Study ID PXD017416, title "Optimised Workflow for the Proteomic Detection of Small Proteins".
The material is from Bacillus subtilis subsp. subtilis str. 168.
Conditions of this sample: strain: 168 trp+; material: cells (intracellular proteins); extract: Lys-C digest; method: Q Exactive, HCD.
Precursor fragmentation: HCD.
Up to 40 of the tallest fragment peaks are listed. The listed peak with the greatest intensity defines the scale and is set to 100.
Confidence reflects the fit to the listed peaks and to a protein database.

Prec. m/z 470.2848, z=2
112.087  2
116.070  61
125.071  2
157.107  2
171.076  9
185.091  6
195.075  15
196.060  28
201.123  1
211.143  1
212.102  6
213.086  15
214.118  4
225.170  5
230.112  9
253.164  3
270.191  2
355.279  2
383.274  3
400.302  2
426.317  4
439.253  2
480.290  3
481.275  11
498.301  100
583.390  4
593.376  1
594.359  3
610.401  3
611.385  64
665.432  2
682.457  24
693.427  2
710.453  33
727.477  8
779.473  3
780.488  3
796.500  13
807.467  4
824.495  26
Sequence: RLIDIVNP
Match confidence: 99%
PTMs: none
Chemical formula: C42H74N12O12
Theoretical neutral mass: 938.5549 Da
Matched intensity: 80%
Backbone bonds with an ion: 6 of 7
Order not fixed by the main ion series: R1-L2
Fragment ions: y(1) 116.07; y(2) 230.11; b(2) 270.19; b(3) 383.27; b(4) 498.30; b(5) 611.39; b(6) 710.45; b(7) 824.50; y(2)-H2O 212.10; y(2)-NH3 213.09; b(2)-NH3 253.16; b(4)-H2O 480.29; b(4)-NH3 481.28; b(5)-H2O 593.38; b(5)-NH3 594.36; b(6)-NH3 693.43; b(7)-NH3 807.47; a(3) 355.28; a(5) 583.39; a(6) 682.46; a(7) 796.50; internal VN 214.12; immonium R-NH3 112.09